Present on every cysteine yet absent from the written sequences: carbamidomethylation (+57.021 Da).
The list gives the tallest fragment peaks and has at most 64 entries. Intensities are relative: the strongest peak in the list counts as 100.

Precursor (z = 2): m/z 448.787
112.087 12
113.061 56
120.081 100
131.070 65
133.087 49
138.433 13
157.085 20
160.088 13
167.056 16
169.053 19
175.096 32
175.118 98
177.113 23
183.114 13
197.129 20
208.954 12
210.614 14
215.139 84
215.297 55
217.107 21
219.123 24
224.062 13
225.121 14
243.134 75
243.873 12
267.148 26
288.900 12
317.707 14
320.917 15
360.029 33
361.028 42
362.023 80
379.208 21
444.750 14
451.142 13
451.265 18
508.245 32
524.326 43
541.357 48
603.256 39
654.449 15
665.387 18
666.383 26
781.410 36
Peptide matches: {"ELLPLRR": "high"}
Modifications: none
Chemical formula: C40H73N13O10
Calculated mass: 895.5603 Da
Explained intensity: 27%
From protein: 5-methyltetrahydropteroyltriglutamate--homocysteine methyltransferase (metE, P9WK07)
Species: Mycobacterium tuberculosis
Precursor neutral mass: 895.559 Da
Peak labels:
112.087 12 imm. R-NH3
113.061 56 ?
120.081 100 ?
131.070 65 ?
133.087 49 ?
138.433 13 ?
157.085 20 ?
160.088 13 ?
167.056 16 ?
169.053 19 ?
175.096 32 ?
175.118 98 y1
177.113 23 ?
183.114 13 ?
197.129 20 ?
208.954 12 ?
210.614 14 ?
215.139 84 a2
215.297 55 ?
217.107 21 ?
219.123 24 ?
224.062 13 ?
225.121 14 b2-H2O
243.134 75 b2
243.873 12 ?
267.148 26 ?
288.900 12 ?
317.707 14 ?
320.917 15 ?
360.029 33 ?
361.028 42 ?
362.023 80 ?
379.208 21 ?
444.750 14 ?
451.142 13 ?
451.265 18 ?
508.245 32 ?
524.326 43 y4-NH3
541.357 48 y4
603.256 39 ?
654.449 15 y5
665.387 18 ?
666.383 26 ?
781.410 36 ?

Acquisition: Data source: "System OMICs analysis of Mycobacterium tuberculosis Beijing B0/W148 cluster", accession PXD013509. Sample species: Mycobacterium tuberculosis. The sample: material: cells; medium: Middlebrook 7H9 with OADC; extract: whole-cell lysate, in-gel trypsin digest. Digestion enzyme: trypsin. The spectra were recorded on Q Exactive.